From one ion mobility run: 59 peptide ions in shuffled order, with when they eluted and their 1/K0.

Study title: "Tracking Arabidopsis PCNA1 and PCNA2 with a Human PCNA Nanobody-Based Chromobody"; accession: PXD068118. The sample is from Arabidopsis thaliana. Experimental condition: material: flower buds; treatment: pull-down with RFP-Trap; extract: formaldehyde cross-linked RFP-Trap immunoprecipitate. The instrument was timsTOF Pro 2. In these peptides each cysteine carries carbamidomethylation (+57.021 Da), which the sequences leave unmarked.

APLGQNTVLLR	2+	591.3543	39.4	0.924
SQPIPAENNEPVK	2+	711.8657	17.7	0.952
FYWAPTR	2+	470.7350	37.4	0.784
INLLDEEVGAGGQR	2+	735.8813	43.3	0.996
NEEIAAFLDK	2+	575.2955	48.7	0.882
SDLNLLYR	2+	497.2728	42.0	0.864
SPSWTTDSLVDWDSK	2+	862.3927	60.2	1.057
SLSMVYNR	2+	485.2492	24.7	0.816
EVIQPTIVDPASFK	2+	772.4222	57.0	1.016
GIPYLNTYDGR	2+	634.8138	43.0	0.932
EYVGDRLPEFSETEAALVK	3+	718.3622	58.0	0.909
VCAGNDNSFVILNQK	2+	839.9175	42.0	1.063
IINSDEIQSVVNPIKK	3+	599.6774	47.1	0.903
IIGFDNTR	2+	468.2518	29.9	0.822
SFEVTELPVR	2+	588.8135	49.3	0.888
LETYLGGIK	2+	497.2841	37.2	0.822
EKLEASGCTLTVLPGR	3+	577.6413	38.1	0.870
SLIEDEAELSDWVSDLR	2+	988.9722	76.4	1.174
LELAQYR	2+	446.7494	25.5	0.807
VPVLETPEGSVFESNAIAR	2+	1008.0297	61.1	1.180
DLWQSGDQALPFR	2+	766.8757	63.4	1.021
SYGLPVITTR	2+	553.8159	46.3	0.887
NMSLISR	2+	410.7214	25.3	0.772
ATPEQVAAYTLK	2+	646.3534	37.5	0.949
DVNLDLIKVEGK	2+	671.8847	48.8	1.007
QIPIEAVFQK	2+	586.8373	57.5	0.916
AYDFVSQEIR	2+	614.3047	39.2	0.915
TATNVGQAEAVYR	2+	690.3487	19.0	0.967
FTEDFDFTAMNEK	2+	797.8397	53.7	1.029
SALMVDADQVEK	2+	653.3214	30.4	0.947
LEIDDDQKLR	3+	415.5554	20.9	0.764
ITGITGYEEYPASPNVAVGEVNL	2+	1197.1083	69.7	1.224
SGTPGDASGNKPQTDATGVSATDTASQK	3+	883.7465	13.2	0.968
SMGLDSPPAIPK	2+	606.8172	39.7	0.907
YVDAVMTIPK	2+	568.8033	41.7	0.891
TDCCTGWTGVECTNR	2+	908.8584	23.2	1.066
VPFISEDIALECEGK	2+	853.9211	59.7	1.074
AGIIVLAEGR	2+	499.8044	43.3	0.853
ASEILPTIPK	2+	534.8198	44.5	0.851
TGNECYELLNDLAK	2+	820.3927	57.0	1.053
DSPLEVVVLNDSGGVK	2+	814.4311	62.0	1.033
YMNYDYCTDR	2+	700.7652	20.0	0.964
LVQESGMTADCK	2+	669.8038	14.9	0.946
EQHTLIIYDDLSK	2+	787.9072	45.1	1.026
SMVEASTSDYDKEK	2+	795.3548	14.5	1.097
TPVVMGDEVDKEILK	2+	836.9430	44.7	1.136
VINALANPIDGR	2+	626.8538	40.3	0.941
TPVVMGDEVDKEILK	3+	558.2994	44.7	0.843
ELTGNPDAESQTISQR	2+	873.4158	18.7	1.084
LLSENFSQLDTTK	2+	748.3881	43.0	1.022
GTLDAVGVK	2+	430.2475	22.2	0.779
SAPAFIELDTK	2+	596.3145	47.2	0.892
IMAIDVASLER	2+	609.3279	56.0	0.905
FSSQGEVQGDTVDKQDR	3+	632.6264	13.4	0.820
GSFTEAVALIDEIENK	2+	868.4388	75.7	1.107
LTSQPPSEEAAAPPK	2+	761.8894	15.7	0.996
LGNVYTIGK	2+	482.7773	26.1	0.808
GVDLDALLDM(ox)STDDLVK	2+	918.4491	73.5	1.134
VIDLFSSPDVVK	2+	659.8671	61.9	0.966